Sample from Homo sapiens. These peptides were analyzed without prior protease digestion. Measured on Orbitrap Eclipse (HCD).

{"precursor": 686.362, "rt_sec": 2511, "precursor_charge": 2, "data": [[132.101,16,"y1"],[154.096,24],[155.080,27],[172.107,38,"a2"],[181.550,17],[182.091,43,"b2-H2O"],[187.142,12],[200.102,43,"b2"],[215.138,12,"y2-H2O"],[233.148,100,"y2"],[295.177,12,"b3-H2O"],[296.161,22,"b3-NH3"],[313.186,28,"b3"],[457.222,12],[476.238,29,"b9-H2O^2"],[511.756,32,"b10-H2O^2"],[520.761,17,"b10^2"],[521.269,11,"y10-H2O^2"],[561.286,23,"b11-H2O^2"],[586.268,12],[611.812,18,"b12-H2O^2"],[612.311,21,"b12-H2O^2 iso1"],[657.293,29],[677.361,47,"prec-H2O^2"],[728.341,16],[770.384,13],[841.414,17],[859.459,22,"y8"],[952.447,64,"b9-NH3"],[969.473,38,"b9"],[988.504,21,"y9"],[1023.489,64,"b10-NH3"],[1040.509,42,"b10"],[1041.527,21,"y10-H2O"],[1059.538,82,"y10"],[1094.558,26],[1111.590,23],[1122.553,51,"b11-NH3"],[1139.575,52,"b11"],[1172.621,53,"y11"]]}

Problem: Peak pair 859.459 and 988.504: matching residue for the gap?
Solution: Gap of 129.045 observed, consistent with residue mass 129.043 for glutamate (E).

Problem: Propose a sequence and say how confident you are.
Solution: QAIAENRADAVTL
Confidence: near certain, 99%

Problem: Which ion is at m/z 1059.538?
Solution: At m/z 1059.538: y10, corresponding to the last 10 residues (AENRADAVTL), charge 1+.